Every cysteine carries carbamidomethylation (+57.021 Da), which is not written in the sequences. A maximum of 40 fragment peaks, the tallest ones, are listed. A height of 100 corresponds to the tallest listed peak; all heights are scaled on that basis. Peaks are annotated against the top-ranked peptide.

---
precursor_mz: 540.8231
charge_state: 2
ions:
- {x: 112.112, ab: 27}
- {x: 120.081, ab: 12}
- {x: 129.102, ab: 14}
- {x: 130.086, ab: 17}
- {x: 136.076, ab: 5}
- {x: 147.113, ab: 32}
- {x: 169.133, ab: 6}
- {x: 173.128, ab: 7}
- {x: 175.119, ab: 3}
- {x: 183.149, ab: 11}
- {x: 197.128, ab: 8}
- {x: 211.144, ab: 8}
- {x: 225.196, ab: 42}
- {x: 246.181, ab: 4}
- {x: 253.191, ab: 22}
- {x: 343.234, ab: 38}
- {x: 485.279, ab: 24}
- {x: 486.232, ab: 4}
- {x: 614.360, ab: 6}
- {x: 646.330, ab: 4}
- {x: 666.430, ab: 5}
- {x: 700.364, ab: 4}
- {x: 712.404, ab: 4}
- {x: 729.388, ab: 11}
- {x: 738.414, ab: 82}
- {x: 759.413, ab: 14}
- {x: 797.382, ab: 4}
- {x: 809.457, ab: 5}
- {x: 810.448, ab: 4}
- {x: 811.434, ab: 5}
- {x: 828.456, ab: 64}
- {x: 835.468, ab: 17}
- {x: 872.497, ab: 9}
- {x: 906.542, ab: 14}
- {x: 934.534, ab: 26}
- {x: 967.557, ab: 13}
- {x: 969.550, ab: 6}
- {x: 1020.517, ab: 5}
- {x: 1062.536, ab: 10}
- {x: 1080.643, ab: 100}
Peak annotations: y1 = 147.113 | y2 = 246.181 | y3 = 343.234 | y5 = 614.360 | y6 = 729.388 | y7 = 828.456 | b2 = 253.191 | b6 = 738.414 | b7 = 835.468 | b8 = 934.534 | y1-H2O = 129.102 | y1-NH3 = 130.086 | y7-H2O = 810.448 | y7-NH3 = 811.434 | a1 = 112.112 | a2 = 225.196 | a8 = 906.542 | p = 1080.643 | internal PV-CO = 169.133 | internal PV = 197.128 | internal VDRD = 486.232
Sequences that fit:
- (+26)-ILVDRDPVK - toss-up, 40%
- another sequence or form - toss-up, 60%
Observed mass: 1079.632 Da

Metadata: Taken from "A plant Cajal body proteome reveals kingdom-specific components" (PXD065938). The sample analysed here came from Nicotiana benthamiana. Experimental condition: material: leaf nuclear fractions and isolated Cajal bodies; extract: fluorescence-activated sorted nuclei and particles, crosslink reversed; method: label-free, Orbitrap Exploris 480, top20 HCD; pooled peak list. Proteins were cut into peptides with trypsin. The software merged each recognised isotope cluster into one peak at charge 1.